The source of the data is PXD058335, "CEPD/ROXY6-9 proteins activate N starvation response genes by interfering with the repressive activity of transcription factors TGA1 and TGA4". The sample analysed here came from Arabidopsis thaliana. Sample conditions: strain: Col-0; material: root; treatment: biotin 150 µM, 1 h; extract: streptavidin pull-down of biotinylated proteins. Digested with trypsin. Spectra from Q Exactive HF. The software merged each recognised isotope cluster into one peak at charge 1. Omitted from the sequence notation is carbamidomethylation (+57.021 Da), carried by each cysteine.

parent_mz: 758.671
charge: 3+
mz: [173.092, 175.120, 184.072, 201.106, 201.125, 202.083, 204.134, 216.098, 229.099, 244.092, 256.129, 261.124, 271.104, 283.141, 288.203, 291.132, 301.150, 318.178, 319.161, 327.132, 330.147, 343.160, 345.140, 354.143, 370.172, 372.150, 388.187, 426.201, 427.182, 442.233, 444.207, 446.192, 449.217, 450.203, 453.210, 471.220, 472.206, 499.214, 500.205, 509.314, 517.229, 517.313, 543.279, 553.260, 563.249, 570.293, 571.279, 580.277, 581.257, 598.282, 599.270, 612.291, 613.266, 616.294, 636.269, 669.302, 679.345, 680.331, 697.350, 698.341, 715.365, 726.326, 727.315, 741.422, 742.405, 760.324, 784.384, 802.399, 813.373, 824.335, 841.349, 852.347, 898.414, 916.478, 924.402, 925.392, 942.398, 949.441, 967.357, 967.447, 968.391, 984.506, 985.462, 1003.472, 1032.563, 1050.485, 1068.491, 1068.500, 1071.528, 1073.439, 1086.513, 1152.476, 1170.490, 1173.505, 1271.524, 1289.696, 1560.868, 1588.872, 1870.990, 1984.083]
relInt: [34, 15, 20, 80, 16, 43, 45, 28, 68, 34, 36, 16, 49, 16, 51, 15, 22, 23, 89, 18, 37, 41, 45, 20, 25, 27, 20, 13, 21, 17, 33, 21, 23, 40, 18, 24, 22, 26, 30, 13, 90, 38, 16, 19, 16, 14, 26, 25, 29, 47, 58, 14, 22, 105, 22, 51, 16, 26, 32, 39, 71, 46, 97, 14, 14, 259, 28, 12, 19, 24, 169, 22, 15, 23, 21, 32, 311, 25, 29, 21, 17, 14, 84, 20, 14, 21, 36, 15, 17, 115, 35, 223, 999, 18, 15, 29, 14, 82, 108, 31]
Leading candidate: ATTNEVVSNSTPMTN[Deamidated]GGYMNGK, 0.65 or ATTNEVVSNSTPMTNGGYMN[Deamidated]GK, 0.35
The doubt is over which residue is modified.
Peak identities (best match): 204.134 y2 +GK, 318.178 y3 +N, 449.217 y4 +M, 612.291 y5 +Y, 669.302 y6 +G, 726.326 y7 +G, 841.349 y8 +N[Deamidated], 942.398 y9 +T, 1073.439 y10 +M, 1170.490 y11 +P, 1271.524 y12 +T, 636.269 y12++, 173.092 b2 +AT, 388.187 b4 +TN, 517.229 b5 +E, 616.294 b6 +V, 715.365 b7 +V, 802.399 b8 +S, 1003.472 b10 +NS, 301.150 y3-NH3, 824.335 y8-NH3, 924.402 y9-H2O, 1152.476 y11-H2O, 256.129 b3-H2O, 370.172 b4-H2O, 499.214 b5-H2O, 500.205 b5-NH3, 598.282 b6-H2O, 599.270 b6-NH3, 697.350 b7-H2O, 698.341 b7-NH3, 784.384 b8-H2O, 898.414 b9-H2O, 985.462 b10-H2O, 1086.513 b11-H2O, 184.072 int(SN-H2O), 201.106 int(PM-CO), 202.083 int(SN), 216.098 int(TN), 229.099 int(PM), 244.092 int(NE), 327.132 int(TNE-H2O), 330.147 int(TPM), 343.160 int(NEV), 345.140 int(TNE), 442.233 int(NEVV), 444.207 int(TNEV)